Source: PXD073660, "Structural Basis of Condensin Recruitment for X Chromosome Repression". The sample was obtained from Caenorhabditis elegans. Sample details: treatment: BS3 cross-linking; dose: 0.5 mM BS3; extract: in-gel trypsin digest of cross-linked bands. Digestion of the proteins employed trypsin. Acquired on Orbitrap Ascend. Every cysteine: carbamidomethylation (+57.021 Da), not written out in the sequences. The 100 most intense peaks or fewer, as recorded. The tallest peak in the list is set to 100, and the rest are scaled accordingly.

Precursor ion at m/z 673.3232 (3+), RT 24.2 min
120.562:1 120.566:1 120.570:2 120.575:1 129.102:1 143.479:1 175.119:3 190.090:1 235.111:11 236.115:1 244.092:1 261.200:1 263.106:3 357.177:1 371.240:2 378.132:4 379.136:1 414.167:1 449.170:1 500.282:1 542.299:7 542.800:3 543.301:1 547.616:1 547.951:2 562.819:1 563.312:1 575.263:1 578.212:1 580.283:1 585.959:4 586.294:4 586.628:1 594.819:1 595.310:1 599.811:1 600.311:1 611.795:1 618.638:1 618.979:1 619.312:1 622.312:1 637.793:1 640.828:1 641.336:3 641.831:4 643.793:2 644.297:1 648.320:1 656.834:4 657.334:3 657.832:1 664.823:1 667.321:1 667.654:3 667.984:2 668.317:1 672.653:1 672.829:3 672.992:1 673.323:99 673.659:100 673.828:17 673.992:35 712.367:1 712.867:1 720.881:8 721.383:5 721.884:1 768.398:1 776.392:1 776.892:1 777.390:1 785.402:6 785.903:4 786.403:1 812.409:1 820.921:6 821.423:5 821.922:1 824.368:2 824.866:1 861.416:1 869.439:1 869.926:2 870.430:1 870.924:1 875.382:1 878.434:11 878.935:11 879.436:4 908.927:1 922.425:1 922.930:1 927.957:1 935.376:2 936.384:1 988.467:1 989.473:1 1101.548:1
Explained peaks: 175.119 = y1 +R, 371.240 = y3 +PV, 500.282 = y4 +E, 542.299 = y9²⁺, 599.811 = y10²⁺ +D, 656.834 = y11²⁺ +N, 720.881 = y12²⁺ +K, 785.402 = y13²⁺ +E, 820.921 = y14²⁺ +A, 547.616 = y14³⁺, 878.434 = y15²⁺ +D, 585.959 = y15³⁺, 618.979 = y16³⁺ +V, 263.106 = b2 +M(+31.99)V, 378.132 = b3 +D, 449.170 = b4 +A, 578.212 = b5 +E, 935.376 = b8 +KND, 824.368 = b14²⁺, 922.425 = b16²⁺ +PV, 768.398 = y6-NH3, 648.320 = y11-NH3²⁺, 712.367 = y12-NH3²⁺, 776.392 = y13-H2O²⁺, 776.892 = y13-NH3²⁺, 812.409 = y14-NH3²⁺, 869.926 = y15-NH3²⁺, 235.111 = a2, 667.321 = precursor-H2O³⁺, 667.654 = precursor-NH3³⁺, 673.323 = precursor³⁺, 236.115 = a2+i, 379.136 = b3+i, 542.800 = y9²⁺+i, 543.301 = y9²⁺+2i, 547.951 = y14³⁺+i, 586.294 = y15³⁺+i, 586.628 = y15³⁺+2i, 600.311 = y10²⁺+i, 619.312 = y16³⁺+i, 657.334 = y11²⁺+i, 657.832 = y11²⁺+2i, 667.984 = precursor-NH3³⁺+i, 668.317 = precursor-NH3³⁺+2i, 673.659 = precursor³⁺+i, 673.992 = precursor³⁺+2i, 712.867 = y12-NH3²⁺+i, 721.383 = y12²⁺+i, 721.884 = y12²⁺+2i, 777.390 = y13-NH3²⁺+i, 785.903 = y13²⁺+i, 786.403 = y13²⁺+2i, 821.423 = y14²⁺+i, 821.922 = y14²⁺+2i, 824.866 = b14²⁺+i, 870.430 = y15-NH3²⁺+i, 870.924 = y15-NH3²⁺+2i, 878.935 = y15²⁺+i, 879.436 = y15²⁺+2i, 922.930 = b16²⁺+i, 936.384 = b8+i
Suggested sequence: M(+31.99)VDAEKNDANIREEPVR [fairly high]
Molecular formula: C81H136N26O32S | Calculated monoisotopic mass: 2016.9535 Da | Precursor error: -2.8 ppm | Matched intensity: 88% | Cleavages seen: 11 of 16 | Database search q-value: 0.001 | From protein: Condensin complex subunit 1 (dpy-28, Q9U2M1) | Location: 1055-1071 | Observed mass: 2016.948 Da